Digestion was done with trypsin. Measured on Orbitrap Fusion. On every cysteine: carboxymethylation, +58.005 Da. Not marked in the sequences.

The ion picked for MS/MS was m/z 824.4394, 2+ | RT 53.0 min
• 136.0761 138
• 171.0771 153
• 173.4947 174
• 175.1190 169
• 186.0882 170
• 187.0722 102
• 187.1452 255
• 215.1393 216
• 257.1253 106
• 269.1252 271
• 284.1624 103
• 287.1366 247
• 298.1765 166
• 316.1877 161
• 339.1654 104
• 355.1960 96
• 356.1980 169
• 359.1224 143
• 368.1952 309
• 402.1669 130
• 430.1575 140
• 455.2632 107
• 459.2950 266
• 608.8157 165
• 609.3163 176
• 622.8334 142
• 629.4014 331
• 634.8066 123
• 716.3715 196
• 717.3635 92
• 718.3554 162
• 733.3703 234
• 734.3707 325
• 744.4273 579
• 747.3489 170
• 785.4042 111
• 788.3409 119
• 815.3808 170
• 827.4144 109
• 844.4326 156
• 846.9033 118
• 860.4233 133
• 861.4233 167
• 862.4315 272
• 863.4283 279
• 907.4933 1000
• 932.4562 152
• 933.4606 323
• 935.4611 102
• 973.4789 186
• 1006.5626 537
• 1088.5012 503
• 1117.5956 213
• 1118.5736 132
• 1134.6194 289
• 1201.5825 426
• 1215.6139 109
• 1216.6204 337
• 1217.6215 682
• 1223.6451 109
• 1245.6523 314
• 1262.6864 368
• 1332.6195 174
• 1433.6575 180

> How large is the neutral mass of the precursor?
By the relation M = (m/z − 1.00728) × 2, M is 1646.864 Da.

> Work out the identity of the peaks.
y5 459.2950, y7 629.4014, y8 744.4273, y9 907.4933, y10 1006.5626, y11 1134.6194, y12 1262.6864, b2 186.0882, b3 287.1366, y11-NH3 1117.5956, y12-NH3 1245.6523, b3-H2O 269.1252, b4-H2O 368.1952, internal VQQV 455.2632, imm(Y) 136.0761

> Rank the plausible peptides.
GQTVQQVYN[Deamidated]AVGALAK (firm, 99%)